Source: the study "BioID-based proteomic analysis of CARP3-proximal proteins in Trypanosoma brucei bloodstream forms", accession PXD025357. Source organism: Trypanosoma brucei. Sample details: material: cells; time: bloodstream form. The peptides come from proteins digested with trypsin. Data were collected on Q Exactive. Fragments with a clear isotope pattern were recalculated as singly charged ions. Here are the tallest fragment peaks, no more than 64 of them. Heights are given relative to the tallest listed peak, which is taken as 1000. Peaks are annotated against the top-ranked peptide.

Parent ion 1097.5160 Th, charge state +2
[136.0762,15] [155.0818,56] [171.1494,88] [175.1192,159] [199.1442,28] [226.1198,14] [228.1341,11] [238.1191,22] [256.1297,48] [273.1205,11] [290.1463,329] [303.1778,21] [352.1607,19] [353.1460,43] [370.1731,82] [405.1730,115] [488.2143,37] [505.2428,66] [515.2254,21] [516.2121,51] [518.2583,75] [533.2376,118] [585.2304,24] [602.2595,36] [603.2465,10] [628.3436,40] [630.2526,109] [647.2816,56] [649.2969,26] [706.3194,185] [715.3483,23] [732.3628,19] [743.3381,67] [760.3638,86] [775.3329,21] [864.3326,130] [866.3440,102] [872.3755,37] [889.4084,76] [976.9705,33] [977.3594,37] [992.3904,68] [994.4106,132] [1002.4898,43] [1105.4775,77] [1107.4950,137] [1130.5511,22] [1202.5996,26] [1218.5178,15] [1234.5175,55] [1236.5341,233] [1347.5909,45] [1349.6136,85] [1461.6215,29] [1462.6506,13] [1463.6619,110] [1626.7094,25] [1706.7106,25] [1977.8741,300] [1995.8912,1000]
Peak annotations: 175.12 (y1); 290.15 (y2); 405.17 (y3); 518.26 (y4); 649.30 (y5); 706.32 (y6); 866.34 (y7); 994.41 (y8); 1107.50 (y9); 1236.53 (y10); 1349.61 (y11); 1463.66 (y12); 1995.89 (y17); 199.14 (b2); 273.12 (y2-NH3); 1218.52 (y10-H2O); 1977.87 (y17-H2O); 171.15 (a2); 155.08 (internal PG); 228.13 (internal NL); 238.12 (internal PGT-H2O); 256.13 (internal PGT); 370.17 (internal PGTN); 505.24 (internal NYNL); 533.24 (internal PGTNY); 647.28 (internal PGTNYN); 136.08 (imm(Y))
Best hit: VVPGTNYNLEIQC(cam)GMIDDR [0.99]
Elemental formula: C92H148N26O32S2
Calculated monoisotopic mass: 2193.0194 Da
Matched intensity: 72%
Backbone bonds with an ion: 13 of 18
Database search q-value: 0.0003
Residues the ladder does not order: P3-Y7